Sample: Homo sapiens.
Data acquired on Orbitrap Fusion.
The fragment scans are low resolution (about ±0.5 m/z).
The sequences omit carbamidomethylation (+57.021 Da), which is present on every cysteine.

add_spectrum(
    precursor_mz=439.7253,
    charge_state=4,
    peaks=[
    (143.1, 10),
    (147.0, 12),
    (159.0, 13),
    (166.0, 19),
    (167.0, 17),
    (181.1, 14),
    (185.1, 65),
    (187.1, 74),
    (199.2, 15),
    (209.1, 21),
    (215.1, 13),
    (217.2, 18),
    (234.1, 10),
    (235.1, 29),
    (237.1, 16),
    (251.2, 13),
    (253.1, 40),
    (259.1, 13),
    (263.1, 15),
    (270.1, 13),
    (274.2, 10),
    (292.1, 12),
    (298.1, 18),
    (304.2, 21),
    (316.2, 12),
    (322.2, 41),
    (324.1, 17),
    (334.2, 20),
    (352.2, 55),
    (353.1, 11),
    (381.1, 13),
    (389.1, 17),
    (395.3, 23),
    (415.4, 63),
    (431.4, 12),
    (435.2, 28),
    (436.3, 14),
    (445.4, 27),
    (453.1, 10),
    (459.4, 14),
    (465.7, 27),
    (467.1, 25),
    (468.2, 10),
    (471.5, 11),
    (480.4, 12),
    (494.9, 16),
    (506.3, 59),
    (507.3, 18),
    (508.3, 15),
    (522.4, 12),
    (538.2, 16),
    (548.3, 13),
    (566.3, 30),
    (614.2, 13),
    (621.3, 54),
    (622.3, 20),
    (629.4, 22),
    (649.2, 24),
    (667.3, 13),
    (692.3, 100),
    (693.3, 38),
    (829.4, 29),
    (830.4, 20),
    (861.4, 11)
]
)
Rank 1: FDVHDVTLHADAIHR[Label:13C(6)15N(4)] (very high)
Elemental formula: C71[13C]6H116N20[15N]4O23
Monoisotopic mass: 1754.8728 Da
Mass error: -0.4 ppm
Cleavages seen: 11 of 14
Protein: Elongation factor 2 (EEF2, P13639)
Protein positions: 702-716
Taxon: Homo sapiens
Observed mass: 1754.872 Da
Residues the ladder does not order: F1-D2, V3-H4, T7-L8
Explained peaks:
185.1 → y1
235.1 → a2
263.1 → b2
304.2 → y2-H2O
322.2 → y2
334.2 → a3
415.4 → y7²⁺
435.2 → y3
506.3 → y4
507.3 → y4 isotope
522.4 → y9²⁺
614.2 → b5
621.3 → y5
622.3 → y5 isotope
629.4 → y11²⁺
692.3 → y6
693.3 → y6 isotope
829.4 → y7
830.4 → y7 isotope